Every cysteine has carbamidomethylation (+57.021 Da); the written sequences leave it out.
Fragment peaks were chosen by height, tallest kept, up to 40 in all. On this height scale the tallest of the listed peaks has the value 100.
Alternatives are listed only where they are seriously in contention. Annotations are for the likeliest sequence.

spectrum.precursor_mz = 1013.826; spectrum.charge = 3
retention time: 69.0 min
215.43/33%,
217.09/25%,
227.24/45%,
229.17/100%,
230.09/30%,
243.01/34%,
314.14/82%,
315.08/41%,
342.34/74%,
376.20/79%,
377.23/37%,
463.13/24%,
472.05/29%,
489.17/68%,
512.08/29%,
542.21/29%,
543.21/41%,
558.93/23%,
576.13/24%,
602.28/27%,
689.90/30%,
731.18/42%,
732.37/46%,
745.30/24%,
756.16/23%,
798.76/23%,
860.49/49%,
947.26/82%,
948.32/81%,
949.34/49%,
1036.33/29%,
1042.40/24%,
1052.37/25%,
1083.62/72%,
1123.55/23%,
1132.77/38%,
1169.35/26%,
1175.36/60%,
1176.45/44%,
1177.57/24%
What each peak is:
  229.17 b2+
  314.14 a3+
  342.34 b3+
  376.20 y3+
  489.17 y4+
  542.21 b5+
  602.28 y5+
  731.18 y6+
  860.49 y7+
  947.26 y8+
  1042.40 y9-H2O+
  1052.37 y18-H2O++ or y18-NH3++
  1175.36 y10+
  1176.45 y10+ 13C
Peptide: NNIEAFDDKFDEAILEDISEEIINSR (highly likely)
Monoisotopic mass: 3038.4357 Da; Cleavages seen: 10 of 25; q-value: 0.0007; Neutral mass: 3038.456 Da

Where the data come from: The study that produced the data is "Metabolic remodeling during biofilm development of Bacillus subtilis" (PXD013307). Species sampled: Bacillus subtilis subsp. subtilis NCIB 3610 = ATCC 6051 = DSM 10. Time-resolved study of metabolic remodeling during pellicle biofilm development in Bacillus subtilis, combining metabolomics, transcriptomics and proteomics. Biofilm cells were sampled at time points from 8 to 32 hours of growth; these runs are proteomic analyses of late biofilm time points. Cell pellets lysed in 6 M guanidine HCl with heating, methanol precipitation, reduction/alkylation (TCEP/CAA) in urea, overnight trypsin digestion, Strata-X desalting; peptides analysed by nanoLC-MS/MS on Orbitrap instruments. Digestion protease: trypsin. Dissociation method: HCD. Fragment m/z values are accurate only to about 0.5.